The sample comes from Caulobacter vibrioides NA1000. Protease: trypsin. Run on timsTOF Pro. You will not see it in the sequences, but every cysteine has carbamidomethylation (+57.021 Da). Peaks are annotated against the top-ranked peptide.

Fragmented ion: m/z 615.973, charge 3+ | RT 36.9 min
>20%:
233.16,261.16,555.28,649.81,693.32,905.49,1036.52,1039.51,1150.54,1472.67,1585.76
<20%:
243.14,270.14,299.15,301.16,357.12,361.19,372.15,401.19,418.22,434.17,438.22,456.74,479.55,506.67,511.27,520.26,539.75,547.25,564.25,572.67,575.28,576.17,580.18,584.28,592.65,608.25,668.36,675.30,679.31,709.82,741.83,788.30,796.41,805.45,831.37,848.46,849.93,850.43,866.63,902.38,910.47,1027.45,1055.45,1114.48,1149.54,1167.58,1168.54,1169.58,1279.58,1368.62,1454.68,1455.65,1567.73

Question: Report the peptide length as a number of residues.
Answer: Residues: 15.

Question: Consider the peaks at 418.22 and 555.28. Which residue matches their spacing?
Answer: Gap: 137.06 | Match: histidine (H) | Residue mass: 137.06

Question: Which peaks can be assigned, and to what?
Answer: {"418.22": "y3 +GWR", "555.28": "y4 +H", "668.36": "y5 +L", "796.41": "y6 +Q", "910.47": "y7 +N", "1039.51": "y8 +E", "520.26": "y8++", "1167.58": "y9 +Q", "584.28": "y9++", "649.81": "y10++ +M", "693.32": "y11++ +S", "1472.67": "y12 +S", "1585.76": "y13 +I", "849.93": "y14++ +L", "261.16": "b2 +FL", "401.19": "y3-NH3", "1149.54": "y9-H2O", "1150.54": "y9-NH3", "575.28": "y9-H2O++", "1368.62": "y11-NH3", "1454.68": "y12-H2O", "1455.65": "y12-NH3", "1567.73": "y13-H2O", "233.16": "a2", "434.17": "SSMQ internal"}

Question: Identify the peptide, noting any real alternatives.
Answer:
1. FLISSMQENQLHGWR 99%

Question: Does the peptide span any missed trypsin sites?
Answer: It has none.

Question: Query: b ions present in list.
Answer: b2.

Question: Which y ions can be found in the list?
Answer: y3, y4, y5, y6, y7, y8, y9, y10, y11, y12, y13 and y14.

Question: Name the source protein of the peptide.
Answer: Vegetatible incompatibility protein HET-E-1 (CCNA_00326, A0A0H3C517), residues 187 to 201.